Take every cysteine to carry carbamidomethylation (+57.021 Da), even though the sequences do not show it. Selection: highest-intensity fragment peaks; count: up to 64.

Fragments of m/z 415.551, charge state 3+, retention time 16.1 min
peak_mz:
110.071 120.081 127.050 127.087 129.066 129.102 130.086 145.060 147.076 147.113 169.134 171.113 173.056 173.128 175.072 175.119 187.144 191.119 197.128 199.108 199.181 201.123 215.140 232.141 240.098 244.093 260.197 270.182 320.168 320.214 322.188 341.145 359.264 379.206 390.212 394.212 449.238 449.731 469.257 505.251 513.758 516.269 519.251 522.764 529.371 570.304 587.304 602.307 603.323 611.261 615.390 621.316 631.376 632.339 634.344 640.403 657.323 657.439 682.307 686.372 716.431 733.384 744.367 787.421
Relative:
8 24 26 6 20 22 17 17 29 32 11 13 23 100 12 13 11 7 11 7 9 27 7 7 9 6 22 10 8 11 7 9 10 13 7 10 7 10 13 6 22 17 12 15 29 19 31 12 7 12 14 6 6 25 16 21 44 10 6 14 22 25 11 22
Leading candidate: TVEQTVAHFGR
Probability: 0.99
Modified residues: none
Calculated monoisotopic mass: 1243.6309 Da
Cleavages seen: 8 of 10
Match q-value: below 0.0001
Observed mass: 1243.631 Da
Peaks accounted for: 110.071 [imm. H]; 120.081 [imm. F]; 173.128 [a2]; 175.119 [y1]; 201.123 [b2]; 232.141 [y2]; 379.206 [y3]; 394.212 [y7^2]; 449.238 [y8-18^2]; 449.731 [y8-17^2]; 513.758 [y9-18^2]; 516.269 [y4]; 522.764 [y9^2]; 587.304 [y5]; 686.372 [y6]; 787.421 [y7]

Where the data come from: Derived from Scophthalmus maximus. Experimental condition: material: liver lipid droplets; time: 48 hours post-injection; treatment: PBS injection (control). The protease here was trypsin. Acquisition: HCD on Q Exactive HF.